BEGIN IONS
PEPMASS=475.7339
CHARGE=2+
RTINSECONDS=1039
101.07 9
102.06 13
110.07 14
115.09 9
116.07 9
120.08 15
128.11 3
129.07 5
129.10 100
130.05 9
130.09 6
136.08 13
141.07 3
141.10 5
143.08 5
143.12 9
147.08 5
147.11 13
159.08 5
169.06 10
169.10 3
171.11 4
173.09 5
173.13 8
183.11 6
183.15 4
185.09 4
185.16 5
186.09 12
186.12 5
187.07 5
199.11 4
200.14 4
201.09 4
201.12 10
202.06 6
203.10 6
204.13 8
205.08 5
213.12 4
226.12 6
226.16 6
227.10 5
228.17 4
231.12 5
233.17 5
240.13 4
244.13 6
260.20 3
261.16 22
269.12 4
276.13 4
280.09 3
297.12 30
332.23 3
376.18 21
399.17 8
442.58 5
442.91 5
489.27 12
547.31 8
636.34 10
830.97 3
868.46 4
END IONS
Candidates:
1. EGQFIDNK [0.99]
Modifications: none
Molecular formula: C41H63N11O15
Theoretical neutral mass: 949.4505 Da
Precursor error: +2.9 ppm
Intensity explained: 49%
Cleavages seen: 6 of 7
Order taken from the database: E1-G2
Ion assignments: Imm-Q (101.07); a1 (102.06); Imm-F (120.08); y1-H2O (129.10); y1-NH3 (130.09); y1 (147.11); a2 (159.08); b2-H2O (169.06); b2 (187.07); y2-NH3 (244.13); y2 (261.16); b3-H2O (297.12); y3 (376.18); y4 (489.27); y5 (636.34)

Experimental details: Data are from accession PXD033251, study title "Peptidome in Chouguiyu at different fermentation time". Sample: Siniperca chuatsi. Recorded for this sample: material: fermented fish (Chouguiyu); treatment: spontaneous fermentation; time: 8 days fermentation; extract: peptide extract (0.01 M HCl, ethanol deproteinised). Which protease was used? None; the peptides were measured undigested. Tandem mass spectra were obtained on Q Exactive HF by means of HCD fragmentation.